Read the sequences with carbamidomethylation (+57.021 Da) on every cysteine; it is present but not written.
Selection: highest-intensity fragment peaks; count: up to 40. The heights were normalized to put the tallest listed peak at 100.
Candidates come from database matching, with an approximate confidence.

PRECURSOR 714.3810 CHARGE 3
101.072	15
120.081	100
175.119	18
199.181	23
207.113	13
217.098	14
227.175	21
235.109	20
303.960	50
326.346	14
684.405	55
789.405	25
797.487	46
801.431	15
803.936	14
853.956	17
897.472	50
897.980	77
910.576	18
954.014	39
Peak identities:
175.119 → y1 +R
684.405 → y6
797.487 → y7 +L
910.576 → y8 +I
853.956 → y15++
897.472 → y16++ +S
954.014 → y17++ +I
235.109 → b2 +FS
217.098 → b2-H2O
207.113 → a2
199.181 → internal-IL-CO
227.175 → internal-IL
120.081 → imm F
897.980 → y16++ 13C
Best candidate: FSISTDNSLEHILPELGIR, probability 90%
Formula: C95H153N25O31
Error: +2.2 ppm
Intensity explained: 79%
From protein: Serpina3h protein (Serpina3h, A2RTV1)
Position in protein: 305-323
Measured neutral mass: 2140.121 Da
Stretches of unproven order: F1-S2, T5-H11, P14-I18

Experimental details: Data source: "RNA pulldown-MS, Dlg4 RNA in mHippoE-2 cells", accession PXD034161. The sample originates from Mus musculus. Experimental condition: strain: mHippoE-2; material: hippocampal cell line lysate; extract: RNA pulldown, streptavidin-agarose, biotin elution. Enzyme: trypsin. Tandem mass spectra were obtained on Q Exactive HF.